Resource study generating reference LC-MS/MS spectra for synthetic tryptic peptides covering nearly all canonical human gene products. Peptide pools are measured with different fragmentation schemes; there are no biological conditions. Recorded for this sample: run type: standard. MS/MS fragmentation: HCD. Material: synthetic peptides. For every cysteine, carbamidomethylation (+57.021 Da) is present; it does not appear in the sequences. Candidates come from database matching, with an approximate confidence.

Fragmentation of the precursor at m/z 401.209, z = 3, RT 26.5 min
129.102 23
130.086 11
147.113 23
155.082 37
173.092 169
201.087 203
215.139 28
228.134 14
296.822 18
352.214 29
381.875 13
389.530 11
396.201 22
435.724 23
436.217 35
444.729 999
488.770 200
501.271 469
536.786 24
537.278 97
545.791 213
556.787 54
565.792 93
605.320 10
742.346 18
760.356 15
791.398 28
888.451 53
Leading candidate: AEIPWRACAK (very high)
Modified residues: only the fixed ones; Calculated mass: 1200.6074 Da; Order not fixed by the main ion series: R6-A9
Peak labels: [(147.113, "y1 +K"), (605.320, "y5"), (791.398, "y6 +W"), (396.201, "y6^2+"), (888.451, "y7 +P"), (444.729, "y7^2+"), (296.822, "y7^3+"), (501.271, "y8^2+ +I"), (565.792, "y9^2+ +E"), (201.087, "b2 +AE"), (129.102, "y1-H2O"), (130.086, "y1-NH3"), (436.217, "y7-NH3^2+"), (556.787, "y9-H2O^2+"), (173.092, "a2"), (742.346, "int(PWRACA)")]